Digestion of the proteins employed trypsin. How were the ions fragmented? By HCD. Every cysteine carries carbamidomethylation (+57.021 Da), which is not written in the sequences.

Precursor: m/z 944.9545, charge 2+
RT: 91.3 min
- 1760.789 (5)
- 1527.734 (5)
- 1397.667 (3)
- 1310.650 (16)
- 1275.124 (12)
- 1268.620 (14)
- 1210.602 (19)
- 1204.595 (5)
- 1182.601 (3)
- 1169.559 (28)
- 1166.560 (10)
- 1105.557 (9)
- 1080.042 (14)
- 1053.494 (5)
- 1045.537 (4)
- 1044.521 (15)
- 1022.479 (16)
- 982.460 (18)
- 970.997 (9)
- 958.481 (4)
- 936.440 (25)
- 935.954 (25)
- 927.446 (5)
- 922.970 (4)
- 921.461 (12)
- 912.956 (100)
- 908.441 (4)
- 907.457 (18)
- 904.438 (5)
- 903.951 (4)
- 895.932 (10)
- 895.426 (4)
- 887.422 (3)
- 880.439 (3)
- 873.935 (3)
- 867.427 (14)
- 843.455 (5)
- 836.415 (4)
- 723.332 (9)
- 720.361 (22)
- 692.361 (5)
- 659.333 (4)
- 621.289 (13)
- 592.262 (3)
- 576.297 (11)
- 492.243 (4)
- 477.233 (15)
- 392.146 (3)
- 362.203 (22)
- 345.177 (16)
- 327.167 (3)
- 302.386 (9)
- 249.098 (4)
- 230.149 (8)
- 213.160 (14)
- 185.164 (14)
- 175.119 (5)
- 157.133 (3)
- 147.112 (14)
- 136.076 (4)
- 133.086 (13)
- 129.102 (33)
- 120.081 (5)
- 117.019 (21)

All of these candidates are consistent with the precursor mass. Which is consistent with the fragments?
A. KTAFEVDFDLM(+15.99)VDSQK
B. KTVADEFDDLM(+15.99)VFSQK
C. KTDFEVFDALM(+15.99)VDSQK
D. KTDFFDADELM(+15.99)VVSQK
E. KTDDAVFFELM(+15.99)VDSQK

Result: C, KTDFEVFDALM(+15.99)VDSQK.

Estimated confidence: high
Peak annotations: 147.112 y1, 362.203 y3, 477.233 y4, 576.297 y5, 723.332 y6, 836.415 y7, 907.457 y8, 1022.479 y9, 1169.559 y10, 1268.620 y11, 1397.667 y12, 1760.789 y15, 230.149 b2, 345.177 b3, 492.243 b4, 621.289 b5, 720.361 b6, 867.427 b7, 982.460 b8, 1053.494 b9, 1166.560 b10, 1527.734 b13, 129.102 y1-H2O, 659.333 y6-CH4SO, 843.455 y8-CH4SO, 958.481 y9-CH4SO, 1105.557 y10-CH4SO, 327.167 b3-H2O, 692.361 a6, 912.956 precursor-CH4SO++, 935.954 precursor-H2O++, 936.440 precursor-NH3++, 392.146 internal-DFE, 120.081 imm(F)